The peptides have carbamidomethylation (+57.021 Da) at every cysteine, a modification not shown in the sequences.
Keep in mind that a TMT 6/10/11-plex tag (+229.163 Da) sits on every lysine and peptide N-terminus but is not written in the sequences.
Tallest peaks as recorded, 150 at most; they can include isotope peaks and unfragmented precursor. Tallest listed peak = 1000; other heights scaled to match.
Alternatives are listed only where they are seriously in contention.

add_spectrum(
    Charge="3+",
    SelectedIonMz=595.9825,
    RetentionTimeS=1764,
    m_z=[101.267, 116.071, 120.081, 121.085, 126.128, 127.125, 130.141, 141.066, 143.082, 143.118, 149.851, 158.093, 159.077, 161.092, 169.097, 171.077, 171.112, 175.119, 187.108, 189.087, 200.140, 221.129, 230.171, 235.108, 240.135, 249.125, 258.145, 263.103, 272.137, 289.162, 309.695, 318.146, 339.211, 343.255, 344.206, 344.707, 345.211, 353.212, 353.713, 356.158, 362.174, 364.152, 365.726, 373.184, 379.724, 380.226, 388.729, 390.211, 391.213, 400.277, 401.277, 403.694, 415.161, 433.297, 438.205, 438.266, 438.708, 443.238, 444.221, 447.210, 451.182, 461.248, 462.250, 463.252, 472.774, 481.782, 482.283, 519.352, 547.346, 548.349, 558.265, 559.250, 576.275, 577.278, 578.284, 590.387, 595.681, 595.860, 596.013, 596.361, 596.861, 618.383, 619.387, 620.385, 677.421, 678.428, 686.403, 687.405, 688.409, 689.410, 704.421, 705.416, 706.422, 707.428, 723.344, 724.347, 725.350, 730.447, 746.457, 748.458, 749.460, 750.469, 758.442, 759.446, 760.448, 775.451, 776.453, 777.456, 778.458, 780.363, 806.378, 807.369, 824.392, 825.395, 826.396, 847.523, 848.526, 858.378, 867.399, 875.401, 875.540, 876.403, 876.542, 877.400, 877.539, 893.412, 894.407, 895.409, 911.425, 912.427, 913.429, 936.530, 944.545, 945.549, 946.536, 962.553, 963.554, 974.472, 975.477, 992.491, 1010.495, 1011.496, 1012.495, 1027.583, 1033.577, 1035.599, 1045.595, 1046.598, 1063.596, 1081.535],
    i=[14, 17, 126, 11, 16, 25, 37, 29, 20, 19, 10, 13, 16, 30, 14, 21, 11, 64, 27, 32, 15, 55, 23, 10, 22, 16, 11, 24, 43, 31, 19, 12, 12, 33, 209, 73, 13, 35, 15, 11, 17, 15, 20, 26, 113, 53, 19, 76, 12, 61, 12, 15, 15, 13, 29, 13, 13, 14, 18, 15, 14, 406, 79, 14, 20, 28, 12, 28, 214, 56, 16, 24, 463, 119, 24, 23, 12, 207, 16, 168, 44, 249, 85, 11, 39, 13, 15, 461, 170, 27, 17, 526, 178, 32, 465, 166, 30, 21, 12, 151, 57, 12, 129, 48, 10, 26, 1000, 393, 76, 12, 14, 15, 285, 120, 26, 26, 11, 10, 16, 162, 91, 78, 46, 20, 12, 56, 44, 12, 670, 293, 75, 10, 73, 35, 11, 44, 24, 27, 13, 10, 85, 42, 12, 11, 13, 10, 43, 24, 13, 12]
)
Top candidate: LGFASAVSTFDATNR [99%]
Calculated mass: 1784.9260 Da; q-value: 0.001; Source protein: Peptidase M11 gametolysin domain-containing protein (CHLRE_05g232600v5, A0A2K3DRV8); Residues: 363-377; Taxon: Chlamydomonas reinhardtii; Measured neutral mass: 1784.926 Da; Residues the ladder does not order: none
Peak annotations:
F immonium	120.081
F immonium M+1	121.085
reporter ion	126.128
reporter ion	127.125
reporter ion	130.141
internal AS-H2O	141.066
internal AV-CO	143.118
y1-NH3	158.093
internal AS	159.077
internal ST-CO	161.092
internal VS-H2O	169.097
internal ST-H2O	171.077
internal AV	171.112
y1	175.119
internal VS	187.108
internal ST	189.087
internal TF-CO	221.129
intact tag	230.171
internal FD-CO	235.108
internal SAV-H2O	240.135
internal TF	249.125
internal SAV	258.145
internal FD	263.103
y2-NH3	272.137
y2	289.162
b1	343.255
y6++	362.174
internal TFD	364.152
y3-NH3	373.184
y3	390.211
y3 M+1	391.213
b2	400.277
b2 M+1	401.277
y7-H2O++	403.694
y4-H2O	443.238
y4-NH3	444.221
y8-H2O++	447.210
internal STFD	451.182
y4	461.248
y4 M+1	462.250
y4 M+2	463.252
a3	519.352
b3	547.346
b3 M+1	548.349
y5-H2O	558.265
y5-NH3	559.250
y5	576.275
y5 M+1	577.278
y5 M+2	578.284
a4	590.387
b4	618.383
b4 M+1	619.387
b4 M+2	620.385
a5	677.421
a5 M+1	678.428
b5-H2O	687.405
b5-H2O M+1	688.409
b5-H2O M+2	689.410
b5	705.416
b5 M+1	706.422
b5 M+2	707.428
y6	723.344
y6 M+1	724.347
y6 M+2	725.350
a6	748.458
a6 M+1	749.460
a6 M+2	750.469
b6-H2O	758.442
b6-H2O M+1	759.446
b6-H2O M+2	760.448
b6	776.453
b6 M+1	777.456
b6 M+2	778.458
y7-H2O	806.378
y7-NH3	807.369
y7	824.392
y7 M+1	825.395
y7 M+2	826.396
y8-H2O	893.412
y8	911.425
y8 M+1	912.427
y8 M+2	913.429
b8-H2O	944.545
b8-H2O M+1	945.549
b8	962.553
b8 M+1	963.554
y9-H2O	992.491
y9	1010.495
y9 M+1	1011.496
y9 M+2	1012.495
b9-H2O	1045.595
b9-H2O M+1	1046.598
b9	1063.596
y10	1081.535

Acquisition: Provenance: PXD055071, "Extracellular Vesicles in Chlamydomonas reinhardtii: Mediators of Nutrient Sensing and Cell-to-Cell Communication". Sample origin: Chlamydomonas reinhardtii. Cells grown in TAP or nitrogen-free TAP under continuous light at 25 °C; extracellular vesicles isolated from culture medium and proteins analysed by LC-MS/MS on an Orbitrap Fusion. Recorded for this sample: material: extracellular vesicles from culture medium. For digestion, trypsin was used. MS/MS on Orbitrap Fusion, fragmentation by HCD.